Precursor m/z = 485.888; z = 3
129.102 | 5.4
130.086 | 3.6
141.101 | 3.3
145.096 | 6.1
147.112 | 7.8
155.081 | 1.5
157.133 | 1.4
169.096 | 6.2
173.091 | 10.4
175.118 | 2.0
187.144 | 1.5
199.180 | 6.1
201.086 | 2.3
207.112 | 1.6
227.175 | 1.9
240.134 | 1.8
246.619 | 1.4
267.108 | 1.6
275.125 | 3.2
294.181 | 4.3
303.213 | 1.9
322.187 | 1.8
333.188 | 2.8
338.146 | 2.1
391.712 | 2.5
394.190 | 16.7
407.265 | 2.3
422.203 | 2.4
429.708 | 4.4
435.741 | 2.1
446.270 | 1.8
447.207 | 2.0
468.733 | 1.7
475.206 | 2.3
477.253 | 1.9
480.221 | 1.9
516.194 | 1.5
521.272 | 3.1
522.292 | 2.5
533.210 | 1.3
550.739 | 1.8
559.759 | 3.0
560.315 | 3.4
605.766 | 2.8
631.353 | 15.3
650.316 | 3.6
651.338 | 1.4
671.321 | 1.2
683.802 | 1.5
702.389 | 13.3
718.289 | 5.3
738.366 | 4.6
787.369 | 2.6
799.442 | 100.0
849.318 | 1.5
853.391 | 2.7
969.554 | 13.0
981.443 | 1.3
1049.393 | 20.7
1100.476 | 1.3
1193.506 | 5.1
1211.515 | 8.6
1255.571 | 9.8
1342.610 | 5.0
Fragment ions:
147.112  y1 +K
294.181  y2 +F
407.265  y3 +L
522.292  y4 +D
651.338  y5 +E
738.366  y6 +S
853.391  y7 +D
981.443  y8 +Q
559.759  y9²⁺ +H
1255.571  y10 +H
201.086  b2 +AE
338.146  b3 +H
475.206  b4 +H
718.289  b6 +QD
1049.393  b9 +SED
129.102  y1-H2O
130.086  y1-NH3
683.802  y11-H2O²⁺
516.194  b9-H2O²⁺
173.091  a2
447.207  a4
First choice: AEHHQDSEDLFK (prob. 99%)
Chemical formula: C62H90N18O23 | Matched intensity: 27% | Order taken from the database: A1-E2

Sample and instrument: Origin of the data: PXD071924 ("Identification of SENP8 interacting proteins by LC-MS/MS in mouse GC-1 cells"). Species sampled: Mus musculus. Sample conditions: strain: GC-1 spermatogonial cell line; material: cell lysate; genotype: Flag-SENP8 overexpression; extract: anti-Flag immunoprecipitation, in-gel digest. Enzyme used for proteolysis: trypsin. Tandem mass spectra were obtained on Orbitrap Fusion Lumos. Note that fragments of known charge are reported as if singly charged.